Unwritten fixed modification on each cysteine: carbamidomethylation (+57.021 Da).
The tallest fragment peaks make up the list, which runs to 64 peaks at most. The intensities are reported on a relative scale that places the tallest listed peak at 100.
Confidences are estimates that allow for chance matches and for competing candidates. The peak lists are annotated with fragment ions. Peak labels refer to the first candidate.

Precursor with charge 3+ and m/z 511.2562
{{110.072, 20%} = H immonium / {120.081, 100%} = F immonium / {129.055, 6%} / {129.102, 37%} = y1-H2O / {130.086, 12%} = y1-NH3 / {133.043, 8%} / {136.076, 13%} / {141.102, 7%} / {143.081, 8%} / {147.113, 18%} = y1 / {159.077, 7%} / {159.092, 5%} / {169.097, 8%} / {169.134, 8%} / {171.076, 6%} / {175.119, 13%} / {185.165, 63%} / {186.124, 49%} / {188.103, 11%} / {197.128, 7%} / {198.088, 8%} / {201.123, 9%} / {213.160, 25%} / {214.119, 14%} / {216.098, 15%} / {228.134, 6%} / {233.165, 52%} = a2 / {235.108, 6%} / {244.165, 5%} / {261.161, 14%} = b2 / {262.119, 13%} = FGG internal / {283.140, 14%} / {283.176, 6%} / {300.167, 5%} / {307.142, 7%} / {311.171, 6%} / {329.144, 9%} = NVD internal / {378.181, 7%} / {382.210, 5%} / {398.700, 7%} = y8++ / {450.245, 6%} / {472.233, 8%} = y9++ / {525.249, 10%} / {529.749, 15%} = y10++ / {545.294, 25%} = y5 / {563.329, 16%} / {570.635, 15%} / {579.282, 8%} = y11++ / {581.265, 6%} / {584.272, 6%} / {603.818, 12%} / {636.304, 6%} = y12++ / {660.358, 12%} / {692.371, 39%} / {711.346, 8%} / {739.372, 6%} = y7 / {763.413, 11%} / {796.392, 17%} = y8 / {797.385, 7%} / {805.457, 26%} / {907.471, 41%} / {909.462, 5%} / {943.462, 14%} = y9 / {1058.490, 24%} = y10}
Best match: LFNVDFGGHPTAEK - confident
Modified residues: none; Share of listed intensity explained: 41%; Bonds covered: 8 of 13; Protein: EF-hand domain-containing protein (NEMVEDRAFT_v1g184535, A7S1I1); Residues: 621-634; Protein's organism: Nematostella vectensis; Residues whose order the peaks leave open: L1-F2, G8-H9, P10-E13
Looks chimeric with: LVINGKPVSVFACK/3 at m/z 511.29, with 213.160 [b2]; 307.142 [y2]; 378.181 [y3]; 525.249 [y4]; 711.346 [y6]; 907.471 [y8]

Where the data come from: This one is from Nematostella vectensis. Proteolysis: trypsin. Note that the data were acquired on Q Exactive with HCD fragmentation.